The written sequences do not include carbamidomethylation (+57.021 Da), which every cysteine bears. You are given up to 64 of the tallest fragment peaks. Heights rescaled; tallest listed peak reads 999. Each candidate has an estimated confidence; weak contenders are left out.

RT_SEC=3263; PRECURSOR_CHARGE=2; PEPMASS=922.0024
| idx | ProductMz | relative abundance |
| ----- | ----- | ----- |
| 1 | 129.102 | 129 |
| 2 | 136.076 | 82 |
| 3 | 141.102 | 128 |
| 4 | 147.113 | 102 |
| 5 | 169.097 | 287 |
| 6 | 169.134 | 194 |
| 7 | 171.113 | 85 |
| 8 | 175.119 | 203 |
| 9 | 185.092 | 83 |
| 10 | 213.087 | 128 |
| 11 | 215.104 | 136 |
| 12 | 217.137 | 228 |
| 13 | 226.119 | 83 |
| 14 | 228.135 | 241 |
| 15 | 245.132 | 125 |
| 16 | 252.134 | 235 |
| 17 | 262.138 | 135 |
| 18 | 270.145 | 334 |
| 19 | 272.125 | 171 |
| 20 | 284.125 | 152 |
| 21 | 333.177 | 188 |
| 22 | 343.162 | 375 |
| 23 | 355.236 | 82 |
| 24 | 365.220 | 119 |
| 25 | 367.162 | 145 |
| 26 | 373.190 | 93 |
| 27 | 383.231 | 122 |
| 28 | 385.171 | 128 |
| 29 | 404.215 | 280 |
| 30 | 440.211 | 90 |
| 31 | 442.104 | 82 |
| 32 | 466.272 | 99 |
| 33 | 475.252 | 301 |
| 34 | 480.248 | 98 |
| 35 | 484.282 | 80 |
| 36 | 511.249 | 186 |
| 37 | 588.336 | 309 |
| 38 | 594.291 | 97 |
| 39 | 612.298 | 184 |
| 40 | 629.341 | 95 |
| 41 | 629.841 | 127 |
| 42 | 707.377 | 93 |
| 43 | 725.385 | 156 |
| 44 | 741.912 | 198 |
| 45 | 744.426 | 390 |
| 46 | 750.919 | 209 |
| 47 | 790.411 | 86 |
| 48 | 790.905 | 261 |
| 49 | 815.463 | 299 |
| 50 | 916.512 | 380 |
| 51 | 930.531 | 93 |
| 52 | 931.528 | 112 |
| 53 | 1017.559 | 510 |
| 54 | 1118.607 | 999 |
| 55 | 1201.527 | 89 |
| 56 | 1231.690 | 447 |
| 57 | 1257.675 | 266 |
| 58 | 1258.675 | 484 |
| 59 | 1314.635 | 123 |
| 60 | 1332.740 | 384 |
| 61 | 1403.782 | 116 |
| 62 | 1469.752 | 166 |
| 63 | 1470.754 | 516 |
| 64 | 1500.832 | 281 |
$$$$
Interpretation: AGVDPATLTTTAGVLAAADK, probability 0.90
Modifications: none | Calculated mass: 1841.9735 Da | Mass error: +9.1 ppm | Backbone bonds with an ion: 16 of 19 | Protein: Sugar transporter sugar binding protein (FRAAL0960, Q0RS39) | Order not shown by the fragments: A1-V3, G13-V14
What each peak is: 129.102 is y1-H2O, 141.102 is internal PA-CO, 147.113 is y1, 169.097 is internal PA, 185.092 is internal DP-CO, 213.087 is internal DP, 215.104 is internal VD, 228.135 is b3, 252.134 is internal PAT-H2O, 262.138 is y2, 270.145 is internal PAT, 272.125 is internal GVD, 284.125 is internal DPA, 333.177 is y3, 343.162 is b4, 355.236 is internal VLAA, 383.231 is internal PATL, 385.171 is internal DPAT, 404.215 is y4, 440.211 is b5, 475.252 is y5, 511.249 is b6, 588.336 is y6, 594.291 is b7-H2O, 612.298 is b7, 707.377 is b8-H2O, 725.385 is b8, 741.912 is y16-H2O^2+, 744.426 is y8, 750.919 is y16^2+, 815.463 is y9, 916.512 is y10, 1017.559 is y11, 1118.607 is y12, 1231.690 is y13, 1332.740 is y14, 1403.782 is y15, 1500.832 is y16

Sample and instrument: This sample is of Frankia alni ACN14a origin. Experimental condition: strain: ACN14a. Enzyme used for proteolysis: trypsin. What were the spectra measured on? Q Exactive.